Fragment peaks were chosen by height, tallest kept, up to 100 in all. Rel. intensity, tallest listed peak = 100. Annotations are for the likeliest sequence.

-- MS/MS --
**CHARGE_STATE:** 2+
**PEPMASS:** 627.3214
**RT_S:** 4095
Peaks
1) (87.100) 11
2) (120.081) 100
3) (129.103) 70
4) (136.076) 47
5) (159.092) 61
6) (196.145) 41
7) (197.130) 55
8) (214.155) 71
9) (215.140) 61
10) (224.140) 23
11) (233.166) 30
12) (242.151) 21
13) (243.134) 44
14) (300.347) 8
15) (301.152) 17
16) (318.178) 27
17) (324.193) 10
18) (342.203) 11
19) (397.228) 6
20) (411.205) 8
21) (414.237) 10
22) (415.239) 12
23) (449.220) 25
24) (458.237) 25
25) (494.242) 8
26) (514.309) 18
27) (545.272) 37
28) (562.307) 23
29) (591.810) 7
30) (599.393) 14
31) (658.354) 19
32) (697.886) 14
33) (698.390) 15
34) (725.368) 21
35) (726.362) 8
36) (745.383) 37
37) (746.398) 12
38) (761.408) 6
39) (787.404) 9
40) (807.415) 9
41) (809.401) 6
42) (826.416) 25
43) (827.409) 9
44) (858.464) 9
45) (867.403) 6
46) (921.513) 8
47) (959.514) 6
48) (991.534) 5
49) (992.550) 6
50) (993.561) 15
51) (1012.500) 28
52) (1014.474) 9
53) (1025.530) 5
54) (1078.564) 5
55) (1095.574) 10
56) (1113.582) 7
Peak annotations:
  129.103 y1-H2O
  136.076 imm Y
  159.092 imm W
  214.155 a2
  224.140 b2-H2O
  242.151 b2
  301.152 y3-NH3
  318.178 y3
  411.205 b3-NH3
  449.220 y4
  545.272 y5-NH3
  562.307 y5
  725.368 y6
  826.416 y7
  1012.500 y8
Shortlist:
1. QIWTYLMNGK (confidence 0.99)
Mods: none
Formula: C58H88N14O15S
Mass error: +0.7 ppm
Backbone bonds with an ion: 6 of 9
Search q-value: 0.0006
Stretches of unproven order: Q1-I2, N8-K10

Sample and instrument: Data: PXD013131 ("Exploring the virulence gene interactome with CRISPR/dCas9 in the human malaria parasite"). The biological material was derived from Plasmodium falciparum 3D7. The study identifies proteins associated with var virulence gene regulatory elements in Plasmodium falciparum by targeting a tagged, catalytically inactive Cas9 to var promoters or introns, cross-linking, and immunoprecipitating chromatin for label-free proteomics. A non-targeted dCas9 strain served as background control, with replicate immunoprecipitations per strain. Sample details: strain: 3D7. Digest: trypsin. The fragmentation method was HCD, and the measurements were made on Q Exactive HF-X.